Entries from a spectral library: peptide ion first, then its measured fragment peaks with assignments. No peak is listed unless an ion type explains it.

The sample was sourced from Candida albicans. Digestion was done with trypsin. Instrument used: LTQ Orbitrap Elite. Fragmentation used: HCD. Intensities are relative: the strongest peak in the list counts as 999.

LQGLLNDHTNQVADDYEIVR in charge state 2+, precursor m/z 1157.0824
1788.817(402) y15
1674.795(211) y14
1634.769(147) b15
1559.747(384) y13
1422.689(519) y12
1333.681(215) b12
1321.643(382) y11
1234.627(119) b11
1207.592(219) y10
1148.578(999) p-NH3++
1148.086(288) p-H2O++
1106.568(125) b10
1092.031(167) y19-NH3++
1079.538(350) y9
1036.518(444) y18++
1028.006(173) y18-NH3++
992.524(238) b9
980.473(635) y8
951.448(198) y16++
909.443(296) y7
894.919(118) y15++
891.476(223) b8
794.409(714) y6
780.883(192) y13++ isotope
780.382(146) y13++
771.874(119) y13-NH3++
754.415(129) b7
679.382(872) y5
412.258(315) b4
387.274(338) y3
384.262(292) a4
299.173(758) b3
274.189(215) y2
242.151(435) b2
175.120(742) y1
110.072(305) immonium H
Confidence: 0.99

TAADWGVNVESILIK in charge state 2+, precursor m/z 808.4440
1257.720(196) y11
1071.649(488) y10
1014.618(122) y9
915.566(327) y8
702.448(195) y6
573.402(140) y5
373.284(200) y3
359.161(315) b4
343.163(99) int(NVE)
260.198(172) y2
258.110(111) int(AAD)
244.131(166) b3
226.120(142) b3-H2O
173.093(999) b2
159.092(605) immonium W
147.114(479) y1
145.098(679) a2
130.087(217) y1-NH3
129.103(508) y1-H2O
102.056(174) immonium E
Confidence: 0.99